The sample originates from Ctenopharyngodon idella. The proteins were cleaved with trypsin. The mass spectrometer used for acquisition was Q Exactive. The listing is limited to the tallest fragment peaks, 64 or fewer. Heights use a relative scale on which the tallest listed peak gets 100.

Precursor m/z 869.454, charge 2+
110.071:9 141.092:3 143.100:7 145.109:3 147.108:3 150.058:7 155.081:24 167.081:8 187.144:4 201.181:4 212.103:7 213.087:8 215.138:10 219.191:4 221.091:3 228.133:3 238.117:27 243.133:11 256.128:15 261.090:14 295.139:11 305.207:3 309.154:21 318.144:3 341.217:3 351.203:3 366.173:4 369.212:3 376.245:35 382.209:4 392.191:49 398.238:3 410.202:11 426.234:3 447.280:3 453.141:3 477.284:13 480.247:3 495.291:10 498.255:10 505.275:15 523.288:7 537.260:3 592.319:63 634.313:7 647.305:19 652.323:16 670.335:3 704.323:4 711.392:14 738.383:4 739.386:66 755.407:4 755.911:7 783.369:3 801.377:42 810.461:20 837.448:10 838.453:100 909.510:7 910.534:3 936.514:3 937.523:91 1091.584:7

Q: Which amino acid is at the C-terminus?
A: M (methionine).

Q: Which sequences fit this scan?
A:
1. (+304.21)-ATDFVVPGPGTLEM: 99%

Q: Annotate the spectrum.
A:
- y1, 150.058
- y6, 647.305
- y7, 704.323
- y8, 801.377
- b1, 376.245
- b3, 592.319
- b4, 739.386
- b5, 838.453
- b6, 937.523
- b8, 1091.584
- y2-H2O, 261.090
- y8-H2O, 783.369
- a4, 711.392
- a5, 810.461
- PG internal, 155.081
- TL-CO internal, 187.144
- GPG internal, 212.103
- TL internal, 215.138
- PGT-H2O internal, 238.117
- LE internal, 243.133
- PGT internal, 256.128
- PGPG internal, 309.154
- VPGP internal, 351.203
- PGTL internal, 369.212
- PGPGT internal, 410.202
- PGTLE internal, 498.255

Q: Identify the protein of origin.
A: Isocitrate dehydrogenase 1 (idh1, A0A140ZY62), residues 130 to 143.

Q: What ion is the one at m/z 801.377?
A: The annotation at m/z 801.377 is y8, which stands for the last 8 residues (PGPGTLEM), charge 1+.